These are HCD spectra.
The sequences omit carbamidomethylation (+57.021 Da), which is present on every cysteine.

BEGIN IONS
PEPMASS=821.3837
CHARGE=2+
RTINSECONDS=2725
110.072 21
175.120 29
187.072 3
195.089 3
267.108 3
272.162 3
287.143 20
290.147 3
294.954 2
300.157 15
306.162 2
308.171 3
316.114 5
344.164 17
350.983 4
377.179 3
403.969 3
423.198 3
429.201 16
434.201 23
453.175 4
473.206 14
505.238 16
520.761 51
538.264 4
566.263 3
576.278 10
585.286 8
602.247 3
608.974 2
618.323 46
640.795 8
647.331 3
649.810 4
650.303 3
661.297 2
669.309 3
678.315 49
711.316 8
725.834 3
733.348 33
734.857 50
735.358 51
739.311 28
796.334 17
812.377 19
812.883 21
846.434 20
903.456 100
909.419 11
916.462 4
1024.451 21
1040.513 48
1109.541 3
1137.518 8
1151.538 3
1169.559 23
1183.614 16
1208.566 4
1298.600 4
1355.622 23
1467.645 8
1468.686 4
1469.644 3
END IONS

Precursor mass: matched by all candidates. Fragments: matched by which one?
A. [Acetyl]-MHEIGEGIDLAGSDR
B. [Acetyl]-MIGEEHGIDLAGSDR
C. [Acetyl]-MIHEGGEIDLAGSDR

Answer: B ([Acetyl]-MIGEEHGIDLAGSDR).

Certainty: firm, 99%
Assignments:
ion	m/z
y9	903.46
y14²⁺ M+1	735.36
y10²⁺	520.76
y14²⁺	734.86
y13²⁺	678.32
y10	1040.51
y6	618.32
y7	733.35
y1	175.12
b6	739.31
y13	1355.62
y4	434.20
y11	1169.56
b9	1024.45
imm(H)	110.07
parent-H2O²⁺ M+1	812.88
b2	287.14
y8	846.43
parent-H2O²⁺	812.38
b3	344.16
b7	796.33
int. IGEE	429.20
y5	505.24
int. IGE	300.16
b4	473.21
b8	909.42
y11-H2O²⁺	576.28
a6	711.32
y11²⁺	585.29
y12-H2O²⁺	640.80
b10	1137.52
b14	1467.65
int. GEE	316.11
y12	1298.60
b11	1208.57
int. GEEH	453.18
y12²⁺	649.81
y3	377.18
int. HG	195.09
y11-H2O	1151.54
int. GE	187.07
int. EH	267.11
int. HGI	308.17
y2	290.15
y13-H2O²⁺	669.31
b5	602.25
int. HGID	423.20